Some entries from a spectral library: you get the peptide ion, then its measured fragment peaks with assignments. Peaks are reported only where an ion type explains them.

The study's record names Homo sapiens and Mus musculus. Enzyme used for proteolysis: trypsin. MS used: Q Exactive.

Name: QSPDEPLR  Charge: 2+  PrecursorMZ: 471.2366
pic 726.376 intensité 100 [y6]
pic 385.255 intensité 72 [y3]
pic 363.691 intensité 71 [y6++]
pic 514.298 intensité 61 [y4]
pic 198.087 intensité 53 [b2-H2O]
pic 629.324 intensité 45 [y5]
pic 175.119 intensité 37 [y1]
pic 213.086 intensité 37 [internal-PD]
pic 462.231 intensité 31 [precursor-H2O++]
pic 188.103 intensité 26 [a2]
pic 216.097 intensité 20 [b2]
pic 342.128 intensité 20 [internal-PDE]
pic 101.071 intensité 12 [a1]
pic 496.290 intensité 11 [y4-H2O]
pic 102.055 intensité 11 [imm. E]
pic 199.071 intensité 10 [b2-NH3]
pic 185.091 intensité 10 [internal-SP]
pic 813.407 intensité 7 [y7]
pic 354.686 intensité 7 [y6-H2O++]
pic 368.230 intensité 6 [y3-NH3]
Est. probability: 99%

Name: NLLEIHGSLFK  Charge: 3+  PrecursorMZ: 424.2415
pic 452.246 intensité 100 [b4-H2O]
pic 120.080 intensité 99 [imm. F]
pic 200.138 intensité 94 [a2]
pic 551.315 intensité 86 [y5]
pic 344.690 intensité 77 [y6++]
pic 129.101 intensité 65 [y1-H2O]
pic 251.148 intensité 65 [internal-IH]
pic 147.111 intensité 62 [y1]
pic 565.333 intensité 62 [b5-H2O]
pic 243.132 intensité 55 [internal-LE]
pic 215.138 intensité 50 [internal-LE-CO]
pic 522.299 intensité 49 [y9++]
pic 130.085 intensité 45 [y1-NH3]
pic 493.272 intensité 43 [internal-LEIH]
pic 380.190 intensité 41 [internal-EIH]
pic 456.749 intensité 40 [y8-H2O++]
pic 688.374 intensité 39 [y6]
pic 362.180 intensité 22 [internal-EIH-H2O]
pic 401.233 intensité 17 [y7++]
pic 294.179 intensité 17 [y2]
Est. probability: 99%